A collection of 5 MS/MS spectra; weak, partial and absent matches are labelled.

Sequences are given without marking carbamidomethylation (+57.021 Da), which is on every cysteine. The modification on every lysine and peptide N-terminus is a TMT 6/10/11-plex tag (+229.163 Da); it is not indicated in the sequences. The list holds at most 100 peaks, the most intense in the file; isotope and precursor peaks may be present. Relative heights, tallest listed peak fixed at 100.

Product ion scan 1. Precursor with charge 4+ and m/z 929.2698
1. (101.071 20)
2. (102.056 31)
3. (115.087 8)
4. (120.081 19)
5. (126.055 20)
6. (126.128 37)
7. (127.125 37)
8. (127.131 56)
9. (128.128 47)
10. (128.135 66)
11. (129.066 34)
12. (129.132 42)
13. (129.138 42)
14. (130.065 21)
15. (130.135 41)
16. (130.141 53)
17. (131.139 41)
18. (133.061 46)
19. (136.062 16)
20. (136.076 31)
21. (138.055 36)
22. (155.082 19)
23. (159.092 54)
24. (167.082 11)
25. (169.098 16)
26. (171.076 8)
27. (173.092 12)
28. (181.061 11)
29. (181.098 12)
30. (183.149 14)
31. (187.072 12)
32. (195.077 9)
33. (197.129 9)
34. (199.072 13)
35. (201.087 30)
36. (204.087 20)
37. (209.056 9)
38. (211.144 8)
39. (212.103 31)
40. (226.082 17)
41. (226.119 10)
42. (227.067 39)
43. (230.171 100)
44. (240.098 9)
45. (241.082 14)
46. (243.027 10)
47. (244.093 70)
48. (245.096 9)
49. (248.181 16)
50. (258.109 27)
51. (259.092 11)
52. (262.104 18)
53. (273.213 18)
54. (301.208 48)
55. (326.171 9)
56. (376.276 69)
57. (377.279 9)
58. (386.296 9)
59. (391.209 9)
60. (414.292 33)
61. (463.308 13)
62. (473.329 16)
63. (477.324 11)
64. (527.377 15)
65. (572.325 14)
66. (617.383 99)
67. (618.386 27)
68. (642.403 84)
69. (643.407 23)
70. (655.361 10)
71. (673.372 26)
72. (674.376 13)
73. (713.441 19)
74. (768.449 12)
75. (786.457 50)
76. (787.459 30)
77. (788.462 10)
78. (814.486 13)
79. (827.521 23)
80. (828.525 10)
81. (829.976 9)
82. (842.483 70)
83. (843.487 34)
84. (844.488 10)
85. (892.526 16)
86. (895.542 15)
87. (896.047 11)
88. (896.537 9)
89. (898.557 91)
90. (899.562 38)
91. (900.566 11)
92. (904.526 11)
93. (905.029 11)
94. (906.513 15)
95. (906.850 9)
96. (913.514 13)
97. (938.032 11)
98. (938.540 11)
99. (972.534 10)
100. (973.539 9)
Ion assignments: nothing assigned
Top hit: no reliable match

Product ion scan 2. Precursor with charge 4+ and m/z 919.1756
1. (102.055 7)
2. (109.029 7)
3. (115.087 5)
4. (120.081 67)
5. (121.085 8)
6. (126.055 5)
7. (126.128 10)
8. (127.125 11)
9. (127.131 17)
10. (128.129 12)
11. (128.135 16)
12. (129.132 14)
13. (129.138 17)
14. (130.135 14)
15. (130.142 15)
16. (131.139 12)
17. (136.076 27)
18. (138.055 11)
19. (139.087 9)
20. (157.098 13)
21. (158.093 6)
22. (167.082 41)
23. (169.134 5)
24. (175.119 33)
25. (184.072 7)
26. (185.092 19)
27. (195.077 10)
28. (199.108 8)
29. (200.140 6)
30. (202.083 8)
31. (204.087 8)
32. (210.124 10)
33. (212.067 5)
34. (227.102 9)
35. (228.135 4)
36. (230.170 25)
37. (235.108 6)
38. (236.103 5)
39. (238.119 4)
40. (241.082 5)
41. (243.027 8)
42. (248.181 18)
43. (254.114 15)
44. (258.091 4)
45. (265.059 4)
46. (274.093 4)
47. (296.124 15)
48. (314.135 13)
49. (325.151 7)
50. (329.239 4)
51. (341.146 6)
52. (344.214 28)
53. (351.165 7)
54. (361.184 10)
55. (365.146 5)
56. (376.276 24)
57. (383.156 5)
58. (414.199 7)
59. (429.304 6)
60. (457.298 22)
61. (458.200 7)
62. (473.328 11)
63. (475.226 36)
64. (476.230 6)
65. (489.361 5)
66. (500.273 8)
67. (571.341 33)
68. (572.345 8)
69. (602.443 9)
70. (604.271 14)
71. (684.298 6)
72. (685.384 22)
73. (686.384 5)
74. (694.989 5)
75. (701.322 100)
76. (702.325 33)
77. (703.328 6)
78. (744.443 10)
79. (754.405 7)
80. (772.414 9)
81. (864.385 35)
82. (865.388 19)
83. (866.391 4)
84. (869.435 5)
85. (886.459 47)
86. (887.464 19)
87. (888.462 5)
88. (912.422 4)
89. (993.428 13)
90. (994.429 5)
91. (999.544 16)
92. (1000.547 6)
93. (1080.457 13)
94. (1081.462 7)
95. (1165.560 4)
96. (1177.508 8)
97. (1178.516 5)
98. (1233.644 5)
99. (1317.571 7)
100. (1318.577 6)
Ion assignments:
y6+ 701.322
immonium F 120.081
b6+ 886.459
internal SP-H2O 167.082
y4+ 475.226
y7+ 864.385
b3+ 571.341
y6+ isotope 702.325
y1+ 175.119
b1+ 344.214
immonium Y 136.076
tag ion 230.170
b4+ 685.384
b2+ 457.298
y7+ isotope 865.388
internal SP 185.092
b6+ isotope 887.464
reporter ion 129.138
reporter ion 127.131
b7+ 999.544
reporter ion 128.135
internal PSE-H2O 296.124
reporter ion 130.142
reporter ion 129.132
y5+ 604.271
reporter ion 130.135
internal SP-CO 157.098
y9+ 1080.457
y8+ 993.428
internal PSE 314.135
reporter ion 131.139
reporter ion 128.129
reporter ion 127.125
reporter ion 126.128
y3+ 361.184
b5+ 772.414
internal PE 227.102
internal PE-CO 199.108
b3+ isotope 572.345
y10+ 1177.508
immonium F isotope 121.085
internal NS 202.083
immonium E 102.055
b5-H2O+ 754.405
y6++ 351.165
internal NS-H2O 184.072
y9+ isotope 1081.462
y4-NH3+ 458.200
y12-H3PO4+ 1317.571
internal LN-CO 200.140
y6+ 2nd isotope 703.328
internal PEN 341.146
y4+ isotope 476.230
y6-NH3+ 684.298
b7+ isotope 1000.547
y1-NH3+ 158.093
a2+ 429.304
y12-H3PO4+ isotope 1318.577
internal FS 235.108
b9+ 1233.644
b6+ 2nd isotope 888.462
b6-NH3+ 869.435
y8+ isotope 994.429
b4+ isotope 686.384
y10+ isotope 1178.516
y7+ 2nd isotope 866.391
internal S(+79.97)P 265.059
internal LN 228.135
y4++ 238.119
Top hit: NLNNSNLFSPVNRDSENLAS(+79.97)PSEYPENGER picked at isotope +1 98%
Calculated mass: 3671.6692 Da | Cleavages seen: 17 of 29 | Protein match: Nuclear pore complex protein Nup98-Nup96 (NUP98, P52948)

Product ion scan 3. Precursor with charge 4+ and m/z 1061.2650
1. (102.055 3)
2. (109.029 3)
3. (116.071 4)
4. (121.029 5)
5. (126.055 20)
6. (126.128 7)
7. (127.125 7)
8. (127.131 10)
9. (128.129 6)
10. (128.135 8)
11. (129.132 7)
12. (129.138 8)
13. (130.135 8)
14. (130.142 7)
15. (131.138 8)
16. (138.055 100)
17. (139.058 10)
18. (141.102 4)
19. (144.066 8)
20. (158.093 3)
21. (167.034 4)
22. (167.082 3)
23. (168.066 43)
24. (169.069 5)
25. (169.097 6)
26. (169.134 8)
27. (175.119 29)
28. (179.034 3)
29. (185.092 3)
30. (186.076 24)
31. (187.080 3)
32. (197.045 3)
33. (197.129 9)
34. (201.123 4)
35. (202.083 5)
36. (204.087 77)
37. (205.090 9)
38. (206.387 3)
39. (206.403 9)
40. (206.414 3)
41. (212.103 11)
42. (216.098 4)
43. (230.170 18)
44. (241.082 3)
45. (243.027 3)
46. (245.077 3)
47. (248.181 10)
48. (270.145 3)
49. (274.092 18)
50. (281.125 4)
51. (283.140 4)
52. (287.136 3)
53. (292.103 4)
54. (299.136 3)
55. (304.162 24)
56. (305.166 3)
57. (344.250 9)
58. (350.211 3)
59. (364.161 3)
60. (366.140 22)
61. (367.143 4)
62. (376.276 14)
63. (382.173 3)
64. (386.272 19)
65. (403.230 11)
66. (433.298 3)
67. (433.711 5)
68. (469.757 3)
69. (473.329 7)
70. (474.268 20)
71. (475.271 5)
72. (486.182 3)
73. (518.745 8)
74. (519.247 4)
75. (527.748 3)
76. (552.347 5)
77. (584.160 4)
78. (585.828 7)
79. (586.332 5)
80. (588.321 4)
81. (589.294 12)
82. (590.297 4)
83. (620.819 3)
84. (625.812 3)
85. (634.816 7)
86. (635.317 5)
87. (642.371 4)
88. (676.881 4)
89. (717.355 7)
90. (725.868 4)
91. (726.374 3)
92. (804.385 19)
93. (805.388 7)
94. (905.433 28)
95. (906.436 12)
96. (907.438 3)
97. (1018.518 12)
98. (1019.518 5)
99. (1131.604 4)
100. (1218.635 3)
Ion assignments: nothing assigned
Top hit: unassigned

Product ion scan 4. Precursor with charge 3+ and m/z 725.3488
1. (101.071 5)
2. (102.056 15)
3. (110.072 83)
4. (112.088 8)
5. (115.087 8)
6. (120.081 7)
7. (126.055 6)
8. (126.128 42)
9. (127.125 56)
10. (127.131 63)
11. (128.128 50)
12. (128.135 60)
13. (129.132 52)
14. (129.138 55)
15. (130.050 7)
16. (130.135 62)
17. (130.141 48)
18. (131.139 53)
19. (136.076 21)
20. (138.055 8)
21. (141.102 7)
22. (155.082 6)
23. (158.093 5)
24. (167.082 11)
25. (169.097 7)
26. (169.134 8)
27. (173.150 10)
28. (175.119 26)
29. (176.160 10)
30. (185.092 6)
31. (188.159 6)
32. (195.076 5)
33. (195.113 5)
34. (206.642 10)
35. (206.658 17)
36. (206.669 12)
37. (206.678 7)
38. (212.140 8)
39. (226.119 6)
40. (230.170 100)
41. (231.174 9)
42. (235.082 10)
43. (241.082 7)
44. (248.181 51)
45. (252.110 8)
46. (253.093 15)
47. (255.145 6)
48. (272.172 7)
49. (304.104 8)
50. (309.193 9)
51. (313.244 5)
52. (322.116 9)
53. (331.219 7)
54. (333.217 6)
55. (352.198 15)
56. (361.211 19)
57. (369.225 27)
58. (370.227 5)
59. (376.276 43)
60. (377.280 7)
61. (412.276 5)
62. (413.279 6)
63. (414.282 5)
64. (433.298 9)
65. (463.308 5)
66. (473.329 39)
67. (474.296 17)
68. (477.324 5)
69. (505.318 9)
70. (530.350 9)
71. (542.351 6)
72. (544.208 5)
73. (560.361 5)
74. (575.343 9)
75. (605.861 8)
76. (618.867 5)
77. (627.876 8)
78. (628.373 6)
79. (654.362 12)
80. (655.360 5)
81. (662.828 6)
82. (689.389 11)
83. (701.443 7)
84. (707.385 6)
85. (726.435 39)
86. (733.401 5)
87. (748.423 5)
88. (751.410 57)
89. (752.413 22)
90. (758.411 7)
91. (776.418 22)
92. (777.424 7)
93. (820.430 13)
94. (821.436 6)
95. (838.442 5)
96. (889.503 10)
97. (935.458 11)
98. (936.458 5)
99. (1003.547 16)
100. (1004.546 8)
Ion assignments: nothing assigned
Top hit: unidentified

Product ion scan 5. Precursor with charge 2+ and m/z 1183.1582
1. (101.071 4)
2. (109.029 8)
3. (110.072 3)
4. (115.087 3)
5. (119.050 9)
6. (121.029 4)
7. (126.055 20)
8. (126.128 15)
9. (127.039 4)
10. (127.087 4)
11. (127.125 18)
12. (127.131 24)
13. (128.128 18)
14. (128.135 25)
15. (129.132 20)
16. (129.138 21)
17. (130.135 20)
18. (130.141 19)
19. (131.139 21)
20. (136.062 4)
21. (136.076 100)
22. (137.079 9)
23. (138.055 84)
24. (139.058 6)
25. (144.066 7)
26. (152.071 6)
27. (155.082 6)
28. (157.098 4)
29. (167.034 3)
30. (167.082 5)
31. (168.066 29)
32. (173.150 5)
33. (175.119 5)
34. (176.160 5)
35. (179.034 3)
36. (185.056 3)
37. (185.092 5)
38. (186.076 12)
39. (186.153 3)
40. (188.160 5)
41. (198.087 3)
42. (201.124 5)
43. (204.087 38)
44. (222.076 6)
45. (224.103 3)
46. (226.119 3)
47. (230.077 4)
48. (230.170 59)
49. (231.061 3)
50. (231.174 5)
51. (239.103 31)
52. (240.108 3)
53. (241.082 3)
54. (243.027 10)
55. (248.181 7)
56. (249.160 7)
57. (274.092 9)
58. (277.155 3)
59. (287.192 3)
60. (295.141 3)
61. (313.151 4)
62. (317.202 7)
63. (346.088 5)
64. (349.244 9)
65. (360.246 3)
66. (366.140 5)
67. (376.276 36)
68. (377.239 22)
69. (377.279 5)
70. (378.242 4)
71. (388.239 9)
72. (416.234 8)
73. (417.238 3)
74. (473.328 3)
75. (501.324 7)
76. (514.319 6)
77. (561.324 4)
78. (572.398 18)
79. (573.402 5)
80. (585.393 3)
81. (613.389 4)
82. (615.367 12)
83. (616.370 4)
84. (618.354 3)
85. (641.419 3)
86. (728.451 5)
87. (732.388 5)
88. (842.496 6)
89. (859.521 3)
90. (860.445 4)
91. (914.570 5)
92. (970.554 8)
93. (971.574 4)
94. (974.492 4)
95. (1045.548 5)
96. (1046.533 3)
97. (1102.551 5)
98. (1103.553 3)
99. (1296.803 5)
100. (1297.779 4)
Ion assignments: nothing assigned
Top hit: no reliable match

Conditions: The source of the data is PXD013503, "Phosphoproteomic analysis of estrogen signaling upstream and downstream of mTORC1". The sample was obtained from Homo sapiens. Acquired on Q Exactive.